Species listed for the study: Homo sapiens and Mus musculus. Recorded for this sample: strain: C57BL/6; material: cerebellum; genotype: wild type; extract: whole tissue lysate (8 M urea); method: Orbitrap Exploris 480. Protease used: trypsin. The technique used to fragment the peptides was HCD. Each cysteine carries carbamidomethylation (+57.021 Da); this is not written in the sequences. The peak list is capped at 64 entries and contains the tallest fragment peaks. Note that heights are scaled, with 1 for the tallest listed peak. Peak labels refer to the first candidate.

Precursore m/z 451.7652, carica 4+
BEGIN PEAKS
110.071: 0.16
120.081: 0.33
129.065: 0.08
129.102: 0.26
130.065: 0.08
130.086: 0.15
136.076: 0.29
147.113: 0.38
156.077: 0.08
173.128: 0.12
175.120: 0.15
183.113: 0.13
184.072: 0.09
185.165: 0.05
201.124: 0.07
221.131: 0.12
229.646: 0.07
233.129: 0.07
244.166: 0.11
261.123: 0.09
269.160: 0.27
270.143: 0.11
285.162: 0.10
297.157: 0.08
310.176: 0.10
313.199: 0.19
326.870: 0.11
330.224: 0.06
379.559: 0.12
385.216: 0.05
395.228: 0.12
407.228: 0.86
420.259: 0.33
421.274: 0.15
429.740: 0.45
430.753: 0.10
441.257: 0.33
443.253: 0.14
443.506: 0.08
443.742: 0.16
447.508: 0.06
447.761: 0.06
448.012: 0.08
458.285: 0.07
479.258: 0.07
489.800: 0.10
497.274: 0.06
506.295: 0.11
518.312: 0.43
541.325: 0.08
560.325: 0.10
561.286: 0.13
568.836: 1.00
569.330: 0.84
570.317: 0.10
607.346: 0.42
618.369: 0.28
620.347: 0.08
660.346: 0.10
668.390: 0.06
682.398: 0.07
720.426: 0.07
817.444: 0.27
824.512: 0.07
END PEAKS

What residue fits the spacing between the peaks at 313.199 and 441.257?
The two peaks differ by 128.058; this matches glutamine (Q), residue mass 128.059.

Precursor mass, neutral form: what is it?
1803.032 Da, i.e. (m/z − 1.00728) × 4.

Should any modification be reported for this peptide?
No, there is none to report.

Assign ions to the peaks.
175.120: y1 +R, 421.274: y8++, 489.800: y9++ +H, 326.870: y9+++, 518.312: y10++ +G, 568.836: y11++ +T, 379.559: y11+++, 618.369: y12++ +V, 682.398: y13++ +Q, 313.199: b3 +RGV, 441.257: b4 +Q, 221.131: b4++, 285.162: b5++ +Q, 668.390: b6 +V, 385.216: b7++ +T, 824.512: y8-NH3, 560.325: y11-NH3++, 447.508: prec-NH3++++, 110.071: imm H, 447.761: prec-NH3++++ isotope, 448.012: prec-NH3++++ 2nd isotope

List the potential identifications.
RGVQQVTGHGGLRGLLR
Reliability: very high
Lower-ranked matches: none

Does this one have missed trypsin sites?
Yes, 2; the enzyme did not cut after R1 and R13.